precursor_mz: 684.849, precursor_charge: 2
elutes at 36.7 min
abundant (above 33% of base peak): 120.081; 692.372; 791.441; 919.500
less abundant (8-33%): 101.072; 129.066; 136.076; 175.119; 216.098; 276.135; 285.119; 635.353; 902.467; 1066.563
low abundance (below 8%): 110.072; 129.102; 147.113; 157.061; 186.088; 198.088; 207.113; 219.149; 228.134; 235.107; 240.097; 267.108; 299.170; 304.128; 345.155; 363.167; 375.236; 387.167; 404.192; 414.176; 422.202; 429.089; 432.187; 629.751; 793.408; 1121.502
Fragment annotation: {"y1 +R": 175.119, "y3 +TV": 375.236, "y5 +PY": 635.353, "y6 +G": 692.372, "y7 +V": 791.441, "y8 +Q": 919.500, "y9 +F": 1066.563, "b2 +AG": 129.066, "b3 +S": 216.098, "y8-NH3": 902.467, "b3-H2O": 198.088, "b4-H2O": 285.119, "b5-H2O": 432.187, "a2": 101.072, "int SF-CO": 207.113, "int QV": 228.134, "int SF": 235.107, "int FQ": 276.135, "int SFQ-H2O": 345.155, "int SFQ": 363.167, "F immonium": 120.081, "Y immonium": 136.076}
Hits:
1. AGSSFQVGPYTVR, probability 0.99
Mods: none
Elemental formula: C61H93N17O19
Theoretical neutral mass: 1367.6834 Da
Explained intensity: 81%
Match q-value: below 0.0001
Measured neutral mass: 1367.683 Da

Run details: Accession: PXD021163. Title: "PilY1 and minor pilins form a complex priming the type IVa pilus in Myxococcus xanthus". Sample organism: Myxococcus xanthus DK 1622. The sample: strain: DK1622 derivative. The digesting enzyme was trypsin. Instrument for these spectra: Q Exactive.